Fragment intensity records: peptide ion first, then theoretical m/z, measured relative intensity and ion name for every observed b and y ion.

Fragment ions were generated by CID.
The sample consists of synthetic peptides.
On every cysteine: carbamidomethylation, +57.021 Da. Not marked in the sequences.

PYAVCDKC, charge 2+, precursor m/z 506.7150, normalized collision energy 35
179.048  20 <y1>
261.123  37 <b2>
307.143  15 <y2>
332.160  32 <b3>
341.138  2 <y5^2+>
376.657  1 <y6^2+>
422.170  6 <y3>
431.229  25 <b4>
458.189  9 <y7^2+>
582.201  37 <y4>
591.260  6 <b5>
681.269  36 <y5>
706.286  23 <b6>
752.307  100 <y6>
834.381  27 <b7>
915.370  18 <y7>

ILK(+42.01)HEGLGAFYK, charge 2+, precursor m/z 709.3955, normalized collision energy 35
227.175  3 <b2>
310.176  8 <y2>
397.281  25 <b3>
457.245  10 <y3>
511.259  9 <y9^2+>
528.282  5 <y4>
534.340  8 <b4>
554.811  2 <b10^2+>
585.303  18 <y5>
596.311  100 <y10^2+>
636.343  1 <b11^2+>
652.854  33 <y11^2+>
663.382  21 <b5>
698.387  5 <y6>
720.404  5 <b6>
755.409  36 <y7>
833.488  15 <b7>
884.451  39 <y8>
890.509  6 <b8>
961.547  17 <b9>
1021.510  91 <y9>
1108.615  21 <b10>
1191.616  19 <y10>
1271.678  16 <b11>

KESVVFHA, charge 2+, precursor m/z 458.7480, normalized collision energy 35
222.626  5 <b4^2+>
227.114  17 <y2>
258.145  7 <b2>
286.663  1 <y5^2+>
345.177  10 <b3>
345.695  2 <b6^2+>
374.182  19 <y3>
394.701  1 <y7^2+>
414.224  100 <b7^2+>
444.245  10 <b4>
473.251  14 <y4>
543.314  10 <b5>
572.319  8 <y5>
659.351  48 <y6>
690.382  35 <b6>
788.394  60 <y7>

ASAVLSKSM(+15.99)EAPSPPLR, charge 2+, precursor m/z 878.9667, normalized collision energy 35
329.182  6 <b4>
372.716  2 <b8^2+>
385.256  3 <y3>
442.266  10 <b5>
482.309  35 <y4>
510.755  2 <b10^2+>
529.298  7 <b6>
546.274  1 <b11^2+>
550.774  1 <y10^2+>
569.341  6 <y5>
594.800  2 <b12^2+>
614.821  2 <y11^2+>
638.316  2 <b13^2+>
657.393  11 <b7>
658.337  15 <y12^2+>
666.393  100 <y6>
686.842  11 <b14^2+>
714.879  20 <y13^2+>
735.369  3 <b15^2+>
737.430  50 <y7>
744.425  11 <b8>
764.414  16 <y14^2+>
791.911  3 <b16^2+>
799.932  12 <y15^2+>
843.448  8 <y16^2+>
866.473  12 <y8>
891.460  4 <b9>
1013.508  11 <y9>
1020.503  25 <b10>
1091.540  39 <b11>
1100.541  61 <y10>
1188.593  2 <b12>
1228.635  16 <y11>
1275.625  16 <b13>
1315.667  25 <y12>
1372.678  10 <b14>
1428.752  9 <y13>
1527.820  2 <y14>
1582.815  6 <b16>

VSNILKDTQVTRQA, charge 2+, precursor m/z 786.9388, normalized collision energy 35
301.151  15 <b3>
374.215  8 <y3>
385.724  20 <b7^2+>
402.222  5 <y7^2+>
414.235  25 <b4>
475.262  22 <y4>
500.277  18 <b9^2+>
523.783  10 <y9^2+>
527.319  32 <b5>
574.331  20 <y5>
580.325  18 <y10^2+>
600.335  12 <b11^2+>
636.867  12 <y11^2+>
655.414  25 <b6>
678.386  32 <b12^2+>
693.889  22 <y12^2+>
702.389  20 <y6>
737.405  22 <y13^2+>
742.415  77 <b13^2+>
770.441  43 <b7>
803.437  60 <y7>
871.488  8 <b8>
918.464  100 <y8>
999.547  10 <b9>
1046.559  88 <y9>
1098.615  10 <b10>
1159.643  58 <y10>
1199.663  5 <b11>
1272.727  5 <y11>
1355.764  5 <b12>